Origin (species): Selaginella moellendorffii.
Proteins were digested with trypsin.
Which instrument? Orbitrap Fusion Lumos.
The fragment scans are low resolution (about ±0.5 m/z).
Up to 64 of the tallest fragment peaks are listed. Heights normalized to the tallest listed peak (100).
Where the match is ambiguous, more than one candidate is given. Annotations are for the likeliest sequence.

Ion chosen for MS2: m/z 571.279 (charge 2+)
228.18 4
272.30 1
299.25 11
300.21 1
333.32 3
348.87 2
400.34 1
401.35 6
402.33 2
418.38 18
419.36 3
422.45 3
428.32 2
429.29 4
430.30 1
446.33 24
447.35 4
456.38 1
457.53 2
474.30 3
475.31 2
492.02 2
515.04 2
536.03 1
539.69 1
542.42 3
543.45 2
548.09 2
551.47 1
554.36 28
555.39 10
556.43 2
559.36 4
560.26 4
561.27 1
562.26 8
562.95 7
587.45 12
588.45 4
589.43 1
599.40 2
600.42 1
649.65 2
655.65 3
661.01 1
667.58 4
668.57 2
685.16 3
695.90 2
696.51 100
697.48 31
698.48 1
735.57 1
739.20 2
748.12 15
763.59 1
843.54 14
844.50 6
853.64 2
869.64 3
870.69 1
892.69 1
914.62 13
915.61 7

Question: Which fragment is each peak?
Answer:
696.51 y6
697.48 y6 13C
446.33 b4
418.38 a4
843.54 y7
914.62 y8
299.25 b3
915.61 y8 13C
844.50 y7 13C
228.18 b2
429.29 b4-NH3
447.35 b4 13C
422.45 y7^2
542.42 y4
348.87 y6^2
515.04 y9^2
430.30 b4-NH3 13C

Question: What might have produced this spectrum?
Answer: LNAFPGYM(ox)GR
ID confidence: near certain, 99%
Alternative assignments: none found

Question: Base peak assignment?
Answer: The ion y6 gives the peak at m/z 696.51; it corresponds to the last 6 residues (PGYMGR), charge 1+.